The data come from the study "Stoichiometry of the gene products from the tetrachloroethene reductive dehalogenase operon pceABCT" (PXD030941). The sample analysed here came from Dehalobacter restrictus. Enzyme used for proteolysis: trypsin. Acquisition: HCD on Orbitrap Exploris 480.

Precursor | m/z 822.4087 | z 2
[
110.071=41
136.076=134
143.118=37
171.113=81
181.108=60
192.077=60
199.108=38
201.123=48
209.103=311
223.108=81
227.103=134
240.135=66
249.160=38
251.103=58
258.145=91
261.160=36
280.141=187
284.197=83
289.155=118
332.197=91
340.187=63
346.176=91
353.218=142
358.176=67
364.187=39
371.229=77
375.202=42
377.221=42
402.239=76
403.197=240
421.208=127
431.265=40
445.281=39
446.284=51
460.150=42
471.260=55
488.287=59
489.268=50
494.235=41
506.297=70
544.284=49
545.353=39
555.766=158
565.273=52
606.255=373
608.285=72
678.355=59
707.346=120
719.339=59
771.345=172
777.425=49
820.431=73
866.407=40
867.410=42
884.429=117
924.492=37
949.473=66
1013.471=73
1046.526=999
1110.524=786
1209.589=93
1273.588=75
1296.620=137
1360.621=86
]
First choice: LGISYPEIYAM(+15.99)QSR - 0.99
Modifications: oxidation on M11; Calculated monoisotopic mass: 1642.8025 Da; Precursor error: +0.2 ppm; Cleavages seen: 8 of 13; Protein: Pyruvate, phosphate dikinase (GQ588_03370, A0A857DGC1); Species: Dehalobacter restrictus
What each peak is:
m/z 1046.53: y9-CH4SO
m/z 1110.52: y9
m/z 771.35: y6
m/z 555.77: y9^2
m/z 353.22: b4-H2O
m/z 1296.62: y11-CH4SO
m/z 136.08: imm. Y
m/z 421.21: int GISY
m/z 707.35: y6-CH4SO
m/z 884.43: y7
m/z 1209.59: y10-CH4SO
m/z 258.15: int GIS
m/z 346.18: int ISY-H2O
m/z 1360.62: y11
m/z 284.20: b3
m/z 171.11: b2
m/z 371.23: b4
m/z 1273.59: y10
m/z 820.43: y7-CH4SO
m/z 1013.47: y8
m/z 608.29: y5
m/z 240.14: int GIS-H2O
m/z 949.47: y8-CH4SO
m/z 340.19: int PEI
m/z 544.28: y5-CH4SO
m/z 867.41: y7-NH3
m/z 364.19: int ISY
m/z 143.12: a2